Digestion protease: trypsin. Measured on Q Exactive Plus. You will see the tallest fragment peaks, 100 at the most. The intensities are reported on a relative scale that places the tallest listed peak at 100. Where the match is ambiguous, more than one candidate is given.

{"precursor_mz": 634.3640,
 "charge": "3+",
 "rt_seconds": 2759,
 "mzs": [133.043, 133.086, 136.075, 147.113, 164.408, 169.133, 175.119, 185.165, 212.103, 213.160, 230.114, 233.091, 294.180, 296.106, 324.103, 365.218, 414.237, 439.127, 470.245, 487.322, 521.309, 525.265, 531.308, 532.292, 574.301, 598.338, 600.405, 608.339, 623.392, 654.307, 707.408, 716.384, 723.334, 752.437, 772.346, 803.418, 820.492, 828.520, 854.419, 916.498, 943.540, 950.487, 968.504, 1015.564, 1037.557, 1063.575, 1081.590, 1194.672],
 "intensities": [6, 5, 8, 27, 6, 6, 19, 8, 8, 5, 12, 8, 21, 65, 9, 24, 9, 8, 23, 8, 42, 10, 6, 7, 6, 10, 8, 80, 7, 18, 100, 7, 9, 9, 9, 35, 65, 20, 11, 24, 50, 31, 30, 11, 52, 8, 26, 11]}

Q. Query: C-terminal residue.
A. Residue: lysine (K).

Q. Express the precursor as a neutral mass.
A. Multiplying (m/z − 1.00728) by 3 gives a neutral mass of 1900.070 Da.

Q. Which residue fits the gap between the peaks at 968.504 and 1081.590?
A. The separation is 113.086, consistent with leucine or isoleucine (L/I) at residue mass 113.084.

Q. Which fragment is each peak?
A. 707.408 [y7] | 608.339 [y6] | 820.492 [y8] | 521.309 [y5] | 950.487 [b10-H2O] | 968.504 [b10] | 147.113 [y1] | 1081.590 [b11] | 365.218 [y3] | 294.180 [y2] | 1194.672 [b12] | 525.265 [int. PGGALE] | 752.437 [b8] | 212.103 [int. PGG] | 185.165 [int. LV-CO] | 1063.575 [b11-H2O] | 623.392 [b7] | 532.292 [b11-H2O 2+] | 213.160 [int. LV]

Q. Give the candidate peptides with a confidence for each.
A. {"KVPGGALEESLLVSGVAFK": "99%"}

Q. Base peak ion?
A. The peak at m/z 707.408 belongs to y7, i.e. the last 7 residues (VSGVAFK), charge 1+.

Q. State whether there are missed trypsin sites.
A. 1 altogether: after K1.

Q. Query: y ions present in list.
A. y1, y2, y3, y5, y6, y7 and y8.